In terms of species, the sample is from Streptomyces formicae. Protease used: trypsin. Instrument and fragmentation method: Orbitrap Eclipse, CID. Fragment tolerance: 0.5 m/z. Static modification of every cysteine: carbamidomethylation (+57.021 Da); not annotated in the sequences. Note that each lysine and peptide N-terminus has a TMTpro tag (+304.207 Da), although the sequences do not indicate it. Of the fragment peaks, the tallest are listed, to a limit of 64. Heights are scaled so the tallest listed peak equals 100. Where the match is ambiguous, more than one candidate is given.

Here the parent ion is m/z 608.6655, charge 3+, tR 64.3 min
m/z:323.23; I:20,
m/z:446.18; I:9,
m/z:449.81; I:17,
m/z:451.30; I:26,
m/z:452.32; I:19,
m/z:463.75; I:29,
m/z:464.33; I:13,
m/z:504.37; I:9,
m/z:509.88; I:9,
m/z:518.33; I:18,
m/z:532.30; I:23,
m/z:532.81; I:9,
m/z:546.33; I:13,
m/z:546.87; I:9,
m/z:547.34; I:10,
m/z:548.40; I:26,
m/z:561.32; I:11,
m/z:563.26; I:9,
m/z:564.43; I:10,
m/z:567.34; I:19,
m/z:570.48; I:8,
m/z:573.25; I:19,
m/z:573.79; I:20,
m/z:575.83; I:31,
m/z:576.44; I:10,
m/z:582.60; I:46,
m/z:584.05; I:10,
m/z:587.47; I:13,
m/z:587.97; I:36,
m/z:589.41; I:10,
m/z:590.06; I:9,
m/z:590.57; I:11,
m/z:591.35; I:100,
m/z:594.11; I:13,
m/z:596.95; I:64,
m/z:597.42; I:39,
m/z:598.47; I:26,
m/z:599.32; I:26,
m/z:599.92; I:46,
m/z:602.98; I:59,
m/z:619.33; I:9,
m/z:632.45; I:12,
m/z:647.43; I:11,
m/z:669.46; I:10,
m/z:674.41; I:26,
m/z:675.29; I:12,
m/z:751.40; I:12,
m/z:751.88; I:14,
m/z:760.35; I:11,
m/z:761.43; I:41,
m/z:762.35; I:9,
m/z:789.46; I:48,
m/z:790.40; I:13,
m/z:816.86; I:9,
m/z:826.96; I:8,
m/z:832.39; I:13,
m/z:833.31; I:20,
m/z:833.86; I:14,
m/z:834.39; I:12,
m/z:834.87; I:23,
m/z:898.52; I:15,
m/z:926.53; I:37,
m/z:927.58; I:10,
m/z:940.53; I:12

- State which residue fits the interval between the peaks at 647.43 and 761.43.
  Gap: 114.00 | Match: asparagine (N) | Residue mass: 114.04

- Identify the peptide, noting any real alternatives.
  - AASLNHHDLWSLR (near certain)

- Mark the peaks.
  561.32 is y4 | 674.41 is y5 | 789.46 is y6 | 926.53 is y7 | 463.75 is y7²⁺ | 532.30 is y8²⁺ | 589.41 is y9²⁺ | 647.43 is b4 | 761.43 is b5 | 898.52 is b6 | 449.81 is b6²⁺ | 518.33 is b7²⁺ | 575.83 is b8²⁺ | 632.45 is b9²⁺ | 602.98 is precursor-H2O³⁺ | 675.29 is y5 13C | 762.35 is b5 13C | 790.40 is y6 13C | 927.58 is y7 13C

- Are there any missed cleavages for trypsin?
  It has none.

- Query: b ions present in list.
  b4, b5, b6, b7, b8 and b9.

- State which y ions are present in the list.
  y4, y5, y6, y7, y8 and y9.